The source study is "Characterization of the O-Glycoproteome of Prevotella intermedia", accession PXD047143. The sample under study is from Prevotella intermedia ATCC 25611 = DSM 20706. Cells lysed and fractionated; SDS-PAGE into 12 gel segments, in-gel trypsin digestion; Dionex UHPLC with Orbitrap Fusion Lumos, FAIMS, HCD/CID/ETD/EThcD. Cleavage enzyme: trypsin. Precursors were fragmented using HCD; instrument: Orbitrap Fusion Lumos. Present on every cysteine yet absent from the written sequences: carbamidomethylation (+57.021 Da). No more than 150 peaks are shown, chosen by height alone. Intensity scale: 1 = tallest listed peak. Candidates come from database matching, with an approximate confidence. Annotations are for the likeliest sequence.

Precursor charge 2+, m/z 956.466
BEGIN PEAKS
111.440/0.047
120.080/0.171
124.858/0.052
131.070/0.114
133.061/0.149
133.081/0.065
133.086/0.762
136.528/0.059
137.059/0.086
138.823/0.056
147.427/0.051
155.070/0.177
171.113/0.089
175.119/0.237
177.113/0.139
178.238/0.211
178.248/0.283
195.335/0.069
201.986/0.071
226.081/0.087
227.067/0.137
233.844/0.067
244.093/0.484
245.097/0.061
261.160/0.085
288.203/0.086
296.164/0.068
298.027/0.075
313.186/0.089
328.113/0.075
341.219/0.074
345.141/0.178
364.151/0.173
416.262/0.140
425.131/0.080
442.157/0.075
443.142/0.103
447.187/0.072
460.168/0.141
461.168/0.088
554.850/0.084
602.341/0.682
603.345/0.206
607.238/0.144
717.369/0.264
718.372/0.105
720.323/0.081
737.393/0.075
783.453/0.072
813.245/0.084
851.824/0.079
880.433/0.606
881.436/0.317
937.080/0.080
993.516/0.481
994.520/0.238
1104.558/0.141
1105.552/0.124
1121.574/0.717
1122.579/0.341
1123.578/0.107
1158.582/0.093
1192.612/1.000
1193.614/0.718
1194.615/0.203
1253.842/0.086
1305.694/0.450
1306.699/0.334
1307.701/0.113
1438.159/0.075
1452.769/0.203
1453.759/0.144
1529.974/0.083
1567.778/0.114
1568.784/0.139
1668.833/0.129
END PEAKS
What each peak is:
* 1192.61 = y9
* 1193.61 = y9 isotope
* 1121.57 = y8
* 602.34 = y4
* 880.43 = y6
* 244.09 = b2
* 993.52 = y7
* 1305.69 = y10
* 1122.58 = y8 isotope
* 1306.70 = y10 isotope
* 881.44 = y6 isotope
* 717.37 = y5
* 994.52 = y7 isotope
* 175.12 = y1
* 603.35 = y4 isotope
* 1194.62 = y9 2nd isotope
* 1452.77 = y11
* 345.14 = b3
* 364.15 = TDF internal
* 120.08 = imm F
* 607.24 = b5
* 460.17 = b4
* 1104.56 = y8-NH3
* 416.26 = y3
* 1568.78 = y12 isotope
* 227.07 = b2-NH3
* 1668.83 = y13
* 1105.55 = y8-NH3 isotope
* 1567.78 = y12
* 1307.70 = y10 2nd isotope
* 1123.58 = y8 2nd isotope
* 718.37 = y5 isotope
* 443.14 = b4-NH3
* 313.19 = LAQ internal
* 461.17 = b4 isotope
* 226.08 = b2-H2O
* 288.20 = y2
* 261.16 = FL internal
* 720.32 = b6
* 328.11 = b3-NH3
* 442.16 = b4-H2O
* 245.10 = b2 isotope
Peptide call: DQTDFLAQIYDWQLR, probability 99%
Modifications: none
Theoretical neutral mass: 1910.9163 Da
Share of listed intensity explained: 73%
Bonds covered: 13 of 14
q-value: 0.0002